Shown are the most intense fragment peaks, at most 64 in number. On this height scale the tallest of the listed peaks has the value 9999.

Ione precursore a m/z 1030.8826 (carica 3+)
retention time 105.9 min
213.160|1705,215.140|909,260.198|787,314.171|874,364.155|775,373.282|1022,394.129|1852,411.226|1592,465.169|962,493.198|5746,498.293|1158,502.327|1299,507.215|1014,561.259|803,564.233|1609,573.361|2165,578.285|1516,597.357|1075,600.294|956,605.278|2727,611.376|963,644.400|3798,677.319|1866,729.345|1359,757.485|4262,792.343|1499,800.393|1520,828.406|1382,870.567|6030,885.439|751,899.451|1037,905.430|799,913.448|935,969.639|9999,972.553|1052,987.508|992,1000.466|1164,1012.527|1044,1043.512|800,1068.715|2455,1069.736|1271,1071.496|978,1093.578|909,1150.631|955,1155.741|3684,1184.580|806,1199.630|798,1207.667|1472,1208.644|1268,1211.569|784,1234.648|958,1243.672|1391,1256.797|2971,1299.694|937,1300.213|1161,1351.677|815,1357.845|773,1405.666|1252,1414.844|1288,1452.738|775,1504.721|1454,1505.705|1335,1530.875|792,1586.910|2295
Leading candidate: VLC[Trioxidation]ELADLQDKEVGDGTTSVVIIAAELLK [very likely, 90%]
Monoisotopic mass: 3089.6054 Da
Error: +6.7 ppm
Share of listed intensity explained: 62%
Protein: T-complex protein 1 subunit alpha (TCP1, P17987)
Position in protein: 74-102
Protein's organism: Homo sapiens
Peak assignments:
213.160|1705 "b2",215.140|909 "?",260.198|787 "y2",314.171|874 "int. ELA",364.155|775 "b3",373.282|1022 "y3",394.129|1852 "int. LC[Trioxidation]E",411.226|1592 "?",465.169|962 "int. C[Trioxidation]ELA",493.198|5746 "b4",498.293|1158 "?",502.327|1299 "y4",507.215|1014 "int. LC[Trioxidation]EL",561.259|803 "?",564.233|1609 "?",573.361|2165 "y5",578.285|1516 "?",597.357|1075 "?",600.294|956 "?",605.278|2727 "?",611.376|963 "?",644.400|3798 "y6",677.319|1866 "b6",729.345|1359 "?",757.485|4262 "y7",792.343|1499 "b7",800.393|1520 "?",828.406|1382 "?",870.567|6030 "y8",885.439|751 "?",899.451|1037 "?",905.430|799 "b8",913.448|935 "?",969.639|9999 "y9",972.553|1052 "?",987.508|992 "?",1000.466|1164 "?",1012.527|1044 "?",1043.512|800 "?",1068.715|2455 "y10",1069.736|1271 "?",1071.496|978 "?",1093.578|909 "?",1150.631|955 "?",1155.741|3684 "y11",1184.580|806 "?",1199.630|798 "?",1207.667|1472 "y23 2+",1208.644|1268 "?",1211.569|784 "?",1234.648|958 "y24-NH3 2+",1243.672|1391 "?",1256.797|2971 "y12",1299.694|937 "?",1300.213|1161 "?",1351.677|815 "?",1357.845|773 "y13",1405.666|1252 "b12",1414.844|1288 "y14",1452.738|775 "?",1504.721|1454 "b13",1505.705|1335 "?",1530.875|792 "?",1586.910|2295 "y16"

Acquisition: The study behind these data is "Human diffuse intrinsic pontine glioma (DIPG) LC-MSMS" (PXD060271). The sample was prepared from Homo sapiens. Conditions of this sample: material: cells; extract: anti-Flag immunoprecipitation. Peptides were generated by digestion with trypsin. Instrument: Q Exactive HF, HCD.